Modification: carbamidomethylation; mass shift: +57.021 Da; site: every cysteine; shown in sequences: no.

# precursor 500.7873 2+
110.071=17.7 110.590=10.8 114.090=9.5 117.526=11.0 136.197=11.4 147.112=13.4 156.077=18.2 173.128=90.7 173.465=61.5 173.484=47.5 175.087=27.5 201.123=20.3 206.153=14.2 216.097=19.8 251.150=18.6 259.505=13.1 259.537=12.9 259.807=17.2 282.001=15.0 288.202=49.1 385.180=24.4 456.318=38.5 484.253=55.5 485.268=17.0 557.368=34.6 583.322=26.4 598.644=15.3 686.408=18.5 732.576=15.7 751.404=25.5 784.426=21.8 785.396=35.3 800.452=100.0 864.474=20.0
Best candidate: SLNETPIVK, 0.99
Chemical formula: C44H77N11O15 | Error: -0.0 ppm | Explained intensity: 33% | Bond coverage: 5 of 8 | Taxon: Schizosaccharomyces japonicus | Observed mass: 999.560 Da | Order not fixed by the main ion series: S1-L2, P6-V8
Fragment ions: {"y_1": 147.112, "a_2": 173.128, "b_2": 201.123, "y_4": 456.318, "y_5": 557.368, "y_6": 686.408, "y_7": 800.452}

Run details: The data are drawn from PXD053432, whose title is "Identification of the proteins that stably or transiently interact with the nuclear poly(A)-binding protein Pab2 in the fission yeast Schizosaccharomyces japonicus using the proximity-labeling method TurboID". The sample was prepared from Schizosaccharomyces japonicus. The digesting enzyme was trypsin. The fragmentation method was HCD, and the measurements were made on Orbitrap Fusion.